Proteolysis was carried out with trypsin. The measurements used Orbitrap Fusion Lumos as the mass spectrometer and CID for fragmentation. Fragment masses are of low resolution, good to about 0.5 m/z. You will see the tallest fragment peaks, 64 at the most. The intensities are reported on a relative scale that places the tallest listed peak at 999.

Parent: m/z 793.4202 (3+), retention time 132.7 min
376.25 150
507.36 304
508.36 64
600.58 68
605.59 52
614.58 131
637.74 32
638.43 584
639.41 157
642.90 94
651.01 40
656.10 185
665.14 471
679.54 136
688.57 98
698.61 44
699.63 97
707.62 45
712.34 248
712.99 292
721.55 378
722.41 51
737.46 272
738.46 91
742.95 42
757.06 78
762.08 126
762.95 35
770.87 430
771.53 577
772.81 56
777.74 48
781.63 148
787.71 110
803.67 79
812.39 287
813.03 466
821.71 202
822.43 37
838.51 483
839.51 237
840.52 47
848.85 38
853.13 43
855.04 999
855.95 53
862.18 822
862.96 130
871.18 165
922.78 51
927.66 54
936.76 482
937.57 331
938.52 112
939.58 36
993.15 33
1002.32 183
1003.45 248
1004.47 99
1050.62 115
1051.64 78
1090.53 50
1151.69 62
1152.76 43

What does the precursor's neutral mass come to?
Subtract 1.00728 from the m/z and multiply the result by 3: 2377.239 Da.

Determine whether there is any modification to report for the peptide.
Yes, a TMT 6/10/11-plex tag on the N-terminus and a TMT 6/10/11-plex tag on K16.

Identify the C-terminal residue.
Lysine, K.

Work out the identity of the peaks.
  376.25 y1
  507.36 y2
  508.36 y2 13C
  614.58 b8^2+
  638.43 y3
  639.41 y3 13C
  656.10 b9-H2O^2+
  665.14 b9^2+
  679.54 y10-H2O^2+
  688.57 y10^2+
  721.55 b10^2+
  737.46 y4
  738.46 y4 13C
  762.08 b11-H2O^2+
  770.87 b11^2+
  787.71 precursor-H2O^3+
  812.39 b12-H2O^2+
  821.71 b12^2+
  838.51 y5
  839.51 y5 13C
  862.18 b13-H2O^2+
  871.18 b13^2+
  936.76 b14^2+
  937.57 y6
  938.52 y6 13C
  993.15 b15-H2O^2+
  1002.32 b15^2+
  1003.45 b6
  1004.47 b6 13C
  1050.62 y7
  1051.64 y7 13C
  1090.53 b7
  1151.69 y8
  1152.76 y8 13C

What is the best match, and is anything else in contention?
(+229.16)-WTEIEDSHTLVTVMMK(+229.16) (99%)

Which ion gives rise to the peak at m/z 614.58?
The annotation at m/z 614.58 is b8^2+, which stands for the first 8 residues (WTEIEDSH), charge 2+.

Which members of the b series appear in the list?
b6, b7, b8, b9, b10, b11, b12, b13, b14 and b15.